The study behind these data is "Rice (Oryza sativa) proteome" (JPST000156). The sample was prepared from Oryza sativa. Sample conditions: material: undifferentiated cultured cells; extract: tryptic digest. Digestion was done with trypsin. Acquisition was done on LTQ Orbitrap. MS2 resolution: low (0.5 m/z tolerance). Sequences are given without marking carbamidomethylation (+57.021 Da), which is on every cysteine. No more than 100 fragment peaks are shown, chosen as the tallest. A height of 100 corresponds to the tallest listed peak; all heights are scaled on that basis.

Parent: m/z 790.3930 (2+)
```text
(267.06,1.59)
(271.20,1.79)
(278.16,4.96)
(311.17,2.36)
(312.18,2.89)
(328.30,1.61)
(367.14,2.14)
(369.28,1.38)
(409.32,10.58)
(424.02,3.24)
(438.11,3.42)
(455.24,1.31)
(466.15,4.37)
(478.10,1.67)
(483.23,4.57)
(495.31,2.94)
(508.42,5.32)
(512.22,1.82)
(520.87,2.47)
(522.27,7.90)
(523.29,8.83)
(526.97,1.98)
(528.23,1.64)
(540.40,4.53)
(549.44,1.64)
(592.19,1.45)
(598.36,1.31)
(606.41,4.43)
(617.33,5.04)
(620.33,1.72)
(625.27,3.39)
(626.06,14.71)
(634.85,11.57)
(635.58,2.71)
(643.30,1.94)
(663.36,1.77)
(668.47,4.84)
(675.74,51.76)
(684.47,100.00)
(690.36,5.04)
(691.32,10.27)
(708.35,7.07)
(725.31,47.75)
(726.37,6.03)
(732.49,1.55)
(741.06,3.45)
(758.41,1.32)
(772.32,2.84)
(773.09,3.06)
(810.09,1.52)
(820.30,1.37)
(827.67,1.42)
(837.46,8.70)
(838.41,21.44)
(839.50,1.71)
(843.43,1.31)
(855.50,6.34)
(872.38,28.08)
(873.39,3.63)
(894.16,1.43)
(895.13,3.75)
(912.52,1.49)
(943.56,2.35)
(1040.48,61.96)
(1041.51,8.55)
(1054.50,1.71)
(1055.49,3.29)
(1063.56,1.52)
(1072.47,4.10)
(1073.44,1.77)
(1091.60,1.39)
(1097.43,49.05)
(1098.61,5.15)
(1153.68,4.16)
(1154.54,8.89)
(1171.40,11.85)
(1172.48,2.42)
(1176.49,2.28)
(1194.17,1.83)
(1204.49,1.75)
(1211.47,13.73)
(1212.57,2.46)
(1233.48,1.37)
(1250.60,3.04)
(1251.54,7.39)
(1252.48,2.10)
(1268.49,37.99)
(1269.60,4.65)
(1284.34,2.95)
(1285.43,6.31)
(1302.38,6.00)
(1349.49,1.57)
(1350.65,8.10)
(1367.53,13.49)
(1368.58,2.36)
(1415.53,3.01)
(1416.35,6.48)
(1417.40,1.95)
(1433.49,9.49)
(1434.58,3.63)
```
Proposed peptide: VIVGNGPAFGCVMMK
Estimated confidence: 0.99
Other candidates: nothing close
Modifications: only the fixed ones
Calculated mass: 1578.7721 Da
Intensity explained: 76%
Bonds covered: 12 of 14
Precursor neutral mass: 1578.771 Da
Stretches of unproven order: V1-I2, G10-C11
Ion assignments:
y_2	278.16
b_3	312.18
y_3	409.32
b_5-17	466.15
b_5	483.23
y_9^2	520.87
b_6-18	522.27
b_6-17	523.29
b_6	540.40
y_11^2	606.41
y_12^2	634.85
y_13^2	684.47
b_8-18	690.36
b_8-17	691.32
b_8	708.35
y_6	725.31
y_6 isotope	726.37
b_9-18	837.46
b_9-17	838.41
b_9-17 isotope	839.50
b_9	855.50
y_7	872.38
y_7 isotope	873.39
y_8	943.56
y_9	1040.48
y_9 isotope	1041.51
b_11-17	1055.49
b_11	1072.47
b_11 isotope	1073.44
y_10	1097.43
y_10 isotope	1098.61
b_12-17	1154.54
b_12	1171.40
b_12 isotope	1172.48
y_11	1211.47
y_11 isotope	1212.57
y_12-17	1251.54
y_12-17 isotope	1252.48
y_12	1268.49
y_12 isotope	1269.60
b_13-17	1285.43
b_13	1302.38
y_13-17	1350.65
y_13	1367.53
y_13 isotope	1368.58
b_14-18	1415.53
b_14	1433.49
b_14 isotope	1434.58